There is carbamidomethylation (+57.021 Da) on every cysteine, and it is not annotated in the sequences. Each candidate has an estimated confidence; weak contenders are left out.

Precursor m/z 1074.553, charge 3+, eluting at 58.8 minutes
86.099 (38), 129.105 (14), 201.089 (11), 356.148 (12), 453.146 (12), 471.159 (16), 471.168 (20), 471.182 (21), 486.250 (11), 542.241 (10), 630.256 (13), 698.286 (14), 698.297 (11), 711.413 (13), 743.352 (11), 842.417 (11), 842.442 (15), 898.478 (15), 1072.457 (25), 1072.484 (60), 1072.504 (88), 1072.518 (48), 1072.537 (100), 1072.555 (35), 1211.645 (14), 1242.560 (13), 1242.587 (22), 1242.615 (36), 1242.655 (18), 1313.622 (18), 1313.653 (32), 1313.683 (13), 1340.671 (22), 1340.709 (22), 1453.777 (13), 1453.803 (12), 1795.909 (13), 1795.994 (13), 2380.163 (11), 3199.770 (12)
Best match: AATQEEIVKGLAEIVNEIAGIPEEDVQLDK (90%)
Modifications: none | Theoretical neutral mass: 3220.6715 Da | Cleavages seen: 9 of 29 | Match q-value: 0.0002 | From protein: Acyl carrier protein (acpP, A0A2U8NSV4) | Precursor neutral mass: 3220.637 Da
Fragment matches:
ion	m/z
y9	1072.518
imm(L/I)	86.099
y11	1242.615
y12	1313.653
b13	1340.709
int PEED	471.168
b17++	898.478
b12	1211.645
b14	1453.777
b17	1795.909
b7	743.352
int PEEDVQ	698.297
y4-NH3	486.250
b8	842.417

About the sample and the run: The sample is from Streptomyces globisporus. Experimental condition: material: mycelium; setting: rhizosphere isolate of wild medicinal plants; medium: ISP-4 broth; time: 3 days growth; extract: intracellular proteins, tryptic digest. Protease: trypsin. Spectrometer: TripleTOF 5600.